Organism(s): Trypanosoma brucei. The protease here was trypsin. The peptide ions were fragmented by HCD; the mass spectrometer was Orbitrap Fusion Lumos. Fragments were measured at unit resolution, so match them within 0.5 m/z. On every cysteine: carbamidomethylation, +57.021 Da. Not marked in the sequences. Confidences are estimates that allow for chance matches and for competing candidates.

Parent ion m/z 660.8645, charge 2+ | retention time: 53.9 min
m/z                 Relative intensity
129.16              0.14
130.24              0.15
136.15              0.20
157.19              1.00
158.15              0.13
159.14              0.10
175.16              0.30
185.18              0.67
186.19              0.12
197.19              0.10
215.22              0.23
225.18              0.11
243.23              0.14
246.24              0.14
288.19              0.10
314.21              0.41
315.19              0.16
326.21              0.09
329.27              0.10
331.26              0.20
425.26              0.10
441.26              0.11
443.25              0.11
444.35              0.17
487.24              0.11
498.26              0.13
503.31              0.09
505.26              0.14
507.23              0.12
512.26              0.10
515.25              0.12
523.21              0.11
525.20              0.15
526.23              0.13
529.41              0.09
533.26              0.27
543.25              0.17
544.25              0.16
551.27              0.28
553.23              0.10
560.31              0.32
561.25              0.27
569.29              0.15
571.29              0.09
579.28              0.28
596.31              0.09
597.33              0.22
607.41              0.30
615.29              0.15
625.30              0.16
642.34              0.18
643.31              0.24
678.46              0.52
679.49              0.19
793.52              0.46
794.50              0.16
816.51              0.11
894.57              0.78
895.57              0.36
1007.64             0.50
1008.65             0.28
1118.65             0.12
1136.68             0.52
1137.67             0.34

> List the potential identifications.
- AIELTDAYLGVR: 0.99

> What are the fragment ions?
136.15 is Y immonium, 157.19 is a2, 175.16 is y1, 185.18 is b2, 314.21 is b3, 331.26 is y3, 444.35 is y4, 607.41 is y5, 625.30 is b6-18 or y11^2, 643.31 is b6, 678.46 is y6, 679.49 is y6 isotope, 793.52 is y7, 794.50 is y7 isotope, 894.57 is y8, 895.57 is y8 isotope, 1007.64 is y9, 1008.65 is y9 isotope, 1118.65 is y10-18 or a11, 1136.68 is y10, 1137.67 is y10 isotope

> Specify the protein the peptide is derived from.
EngB-type G domain-containing protein (Tb07.22O10.800, Q57XL1), residues 311 to 322.

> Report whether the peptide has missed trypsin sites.
Missed sites: 0.

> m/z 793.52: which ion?
The identity of the m/z 793.52 peak is y7: the last 7 residues (DAYLGVR), charge 1+.